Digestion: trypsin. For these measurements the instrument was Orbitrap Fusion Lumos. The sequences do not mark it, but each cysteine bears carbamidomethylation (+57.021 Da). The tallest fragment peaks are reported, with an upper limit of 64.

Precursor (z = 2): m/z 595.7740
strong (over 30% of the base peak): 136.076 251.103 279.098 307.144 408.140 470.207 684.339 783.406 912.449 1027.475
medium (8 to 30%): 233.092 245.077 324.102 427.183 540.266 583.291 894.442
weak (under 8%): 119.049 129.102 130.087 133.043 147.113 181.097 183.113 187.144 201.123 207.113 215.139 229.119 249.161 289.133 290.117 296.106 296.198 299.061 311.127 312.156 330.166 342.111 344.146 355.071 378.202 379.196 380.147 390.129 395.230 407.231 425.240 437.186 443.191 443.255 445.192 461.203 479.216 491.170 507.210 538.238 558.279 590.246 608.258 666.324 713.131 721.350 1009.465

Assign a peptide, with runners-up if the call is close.
YDEVTIYCK
Match confidence: 99%

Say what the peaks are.
y(1)-18 = 129.10; y(1)-17 = 130.09; immonium C(cam) = 133.04; immonium Y = 136.08; y(1) = 147.11; int(VT-18) = 183.11; int(TI-28) = 187.14; int(VT) = 201.12; int(TI) = 215.14; int(EV) = 229.12; int(DE) = 245.08; a(2) = 251.10; b(2) = 279.10; y(2)-18 = 289.13; y(2)-17 = 290.12; int(YC-28) = 296.11; y(2) = 307.14; int(EVT-18) = 312.16; int(YC) = 324.10; int(EVT) = 330.17; int(DEV) = 344.15; int(TIY) = 378.20; a(3) = 380.15; b(3)-18 = 390.13; b(3) = 408.14; int(IYC) = 437.19; int(DEVT) = 445.19; y(3) = 470.21; a(4) = 479.22; b(4) = 507.21; y(4) = 583.29; b(5)-18 = 590.25; b(5) = 608.26; y(5)-18 = 666.32; y(5) = 684.34; y(6) = 783.41; y(7)-18 = 894.44; y(7) = 912.45; y(8)-18 = 1009.47; y(8) = 1027.48

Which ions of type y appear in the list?
y1, y2, y3, y4, y5, y6, y7 and y8.

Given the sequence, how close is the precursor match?
The mass error is +0.8 ppm, as the calculated m/z is 595.7735.

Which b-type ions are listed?
b2, b3, b4 and b5.

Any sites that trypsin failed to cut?
None present.